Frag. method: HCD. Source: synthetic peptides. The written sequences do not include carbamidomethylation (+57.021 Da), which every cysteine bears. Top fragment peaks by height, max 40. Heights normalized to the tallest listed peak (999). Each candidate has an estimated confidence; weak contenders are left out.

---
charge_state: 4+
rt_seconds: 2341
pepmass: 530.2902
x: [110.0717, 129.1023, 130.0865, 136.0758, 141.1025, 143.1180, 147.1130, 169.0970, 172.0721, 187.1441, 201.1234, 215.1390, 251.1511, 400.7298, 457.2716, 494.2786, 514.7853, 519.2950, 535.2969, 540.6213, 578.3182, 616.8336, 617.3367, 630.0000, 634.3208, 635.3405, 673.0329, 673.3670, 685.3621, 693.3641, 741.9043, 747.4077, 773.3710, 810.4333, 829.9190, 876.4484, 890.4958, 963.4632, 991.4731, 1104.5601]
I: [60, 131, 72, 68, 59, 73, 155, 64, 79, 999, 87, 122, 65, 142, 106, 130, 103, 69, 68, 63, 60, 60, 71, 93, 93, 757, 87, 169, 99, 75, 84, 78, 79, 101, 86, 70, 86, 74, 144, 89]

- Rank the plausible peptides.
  {"TIGNLHLHKLDELDCLVK": "confident, 99%"}

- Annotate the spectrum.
  110.07 is H immonium, 129.10 is y1-H2O, 130.09 is y1-NH3, 147.11 is y1, 172.07 is internal GN, 187.14 is a2, 215.14 is b2, 251.15 is internal LH, 519.30 is y4, 540.62 is y13^3+, 578.32 is y14^3+, 616.83 is y10^2+, 617.34 is y10^2+ isotope, 634.32 is y5, 635.34 is y16^3+, 673.03 is y17^3+, 673.37 is y17^3+ isotope, 685.36 is y11^2+, 741.90 is y12^2+, 747.41 is y6, 810.43 is y13^2+, 876.45 is y7, 991.47 is y8, 1104.56 is y9